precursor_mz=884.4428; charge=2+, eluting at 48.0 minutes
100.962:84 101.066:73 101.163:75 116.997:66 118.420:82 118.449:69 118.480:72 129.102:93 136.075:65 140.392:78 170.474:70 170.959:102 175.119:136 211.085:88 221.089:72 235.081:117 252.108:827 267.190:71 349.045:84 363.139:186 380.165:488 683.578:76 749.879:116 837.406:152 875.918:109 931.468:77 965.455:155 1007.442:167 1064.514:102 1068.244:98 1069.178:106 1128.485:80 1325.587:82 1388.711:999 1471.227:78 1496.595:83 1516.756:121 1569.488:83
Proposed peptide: NHQPQVVQPFTSTER, probability 90%
PTMs: none
Formula: C76H118N24O25
Calculated monoisotopic mass: 1766.8700 Da
Share of listed intensity explained: 61%
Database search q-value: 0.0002
Observed mass: 1766.871 Da
Order taken from the database: N1-H2, P4-V7, P9-E14
Peak labels:
| m/z | ion |
|---|---|
| 1388.711 | y12 |
| 252.108 | b2 |
| 380.165 | b3 |
| 363.139 | b3-NH3 |
| 965.455 | y8 |
| 837.406 | y7 |
| 175.119 | y1 |
| 1516.756 | y13 |
| 235.081 | b2-NH3 |
| 749.879 | y13-H2O++ |
| 875.918 | precursor-NH3++ |
| 931.468 | b8 |

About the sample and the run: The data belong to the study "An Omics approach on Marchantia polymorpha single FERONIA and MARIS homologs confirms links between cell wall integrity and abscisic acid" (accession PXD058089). The sample was prepared from Marchantia polymorpha. The sample: run type: fraction series; material: thallus with rhizoids; pooled conditions: Tak-1, Tak-2, Mpfer-1, Mpmri-1; extract: strong cation exchange fractionation; fraction: SCX fraction 8. Proteolytic enzyme: trypsin. Acquired on Q Exactive Plus with HCD.